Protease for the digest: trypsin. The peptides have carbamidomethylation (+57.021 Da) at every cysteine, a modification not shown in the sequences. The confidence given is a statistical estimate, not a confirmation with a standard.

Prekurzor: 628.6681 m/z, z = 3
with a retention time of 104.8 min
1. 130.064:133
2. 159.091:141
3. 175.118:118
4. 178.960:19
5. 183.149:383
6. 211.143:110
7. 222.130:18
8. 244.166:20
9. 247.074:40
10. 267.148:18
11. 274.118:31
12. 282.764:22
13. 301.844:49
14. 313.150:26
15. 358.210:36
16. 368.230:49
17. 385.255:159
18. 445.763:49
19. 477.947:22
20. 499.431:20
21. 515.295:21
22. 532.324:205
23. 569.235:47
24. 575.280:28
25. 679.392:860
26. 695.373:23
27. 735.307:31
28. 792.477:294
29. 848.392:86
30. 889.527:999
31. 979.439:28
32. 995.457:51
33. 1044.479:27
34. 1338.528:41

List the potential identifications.
* SKDMISWFPIFFPLR (99%)

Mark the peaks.
159.091 Imm-W; 175.118 y1; 183.149 PI-CO internal; 211.143 PI internal; 247.074 DM internal; 274.118 SW internal; 313.150 b3-H2O; 358.210 FPI internal; 368.230 y3-NH3; 385.255 y3; 515.295 y4-NH3; 532.324 y4; 575.280 b5; 679.392 y5; 792.477 y6; 848.392 b7; 889.527 y7; 995.457 b8

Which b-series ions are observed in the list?
b5, b7 and b8.

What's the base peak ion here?
m/z 889.527 is y7: the last 7 residues (PIFFPLR), charge 1+.